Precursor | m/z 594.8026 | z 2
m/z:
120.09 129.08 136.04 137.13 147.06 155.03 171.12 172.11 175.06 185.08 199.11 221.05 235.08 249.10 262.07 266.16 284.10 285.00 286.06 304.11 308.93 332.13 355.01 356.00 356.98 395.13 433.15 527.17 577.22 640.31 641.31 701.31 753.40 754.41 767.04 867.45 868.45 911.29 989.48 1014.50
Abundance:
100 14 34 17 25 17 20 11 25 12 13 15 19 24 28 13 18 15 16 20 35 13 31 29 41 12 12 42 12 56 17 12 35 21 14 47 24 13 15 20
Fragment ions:
- 155.03: y1
- 284.10: y2
- 527.17: y4
- 640.31: y5
- 753.40: y6
- 867.45: y7
- 1014.50: y8
- 175.06: b2
- 266.16: y2-H2O
- 395.13: y3-H2O
- 304.11: b3-H2O
- 147.06: a2
- 120.09: Imm-F
- 641.31: y5 isotope
- 754.41: y6 isotope
- 868.45: y7 isotope
Call: SSFNLINEEK[+8.0142]
Match confidence: very high, 99%
Elemental formula: C45[13C]6H81N11[15N]2O19; Neutral mass: 1187.591 Da

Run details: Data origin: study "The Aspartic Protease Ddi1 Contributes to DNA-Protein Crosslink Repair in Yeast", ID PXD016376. The sample derives from Saccharomyces cerevisiae. The sample: material: chromatin fraction. Cleavage enzyme: trypsin. Acquisition: HCD on Orbitrap Fusion. The fragment scans are low resolution (about ±0.5 m/z).